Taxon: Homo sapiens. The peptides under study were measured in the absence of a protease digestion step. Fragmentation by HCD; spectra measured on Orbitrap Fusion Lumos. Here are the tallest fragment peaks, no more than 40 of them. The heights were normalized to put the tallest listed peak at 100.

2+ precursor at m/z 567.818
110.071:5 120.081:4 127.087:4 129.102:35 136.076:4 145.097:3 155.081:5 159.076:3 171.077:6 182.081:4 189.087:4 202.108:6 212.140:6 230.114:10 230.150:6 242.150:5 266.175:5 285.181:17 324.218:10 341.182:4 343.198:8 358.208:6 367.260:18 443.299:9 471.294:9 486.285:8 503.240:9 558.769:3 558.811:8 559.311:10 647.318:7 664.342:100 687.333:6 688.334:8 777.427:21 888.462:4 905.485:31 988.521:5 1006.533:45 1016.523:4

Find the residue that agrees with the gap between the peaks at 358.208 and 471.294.
The distance between the peaks is 113.086, which fits the residue mass of leucine or isoleucine (L/I), 113.084.

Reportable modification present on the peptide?
The answer is no.

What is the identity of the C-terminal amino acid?
The residue is tyrosine (Y).

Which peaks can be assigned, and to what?
y1 182.081, y5 664.342, y6 777.427, y7 905.485, y8 1006.533, b2 230.150, b3 358.208, b4 471.294, y5-NH3 647.318, y7-NH3 888.462, y8-H2O 988.521, b2-H2O 212.140, b3-NH3 341.182, a4 443.299, precursor-H2O 2+ 558.811, TQ internal 230.114, QI internal 242.150, TQI internal 343.198, imm Y 136.076, precursor-H2O 2+ isotope 559.311

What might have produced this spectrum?
KTQIPTQRY
How sure: secure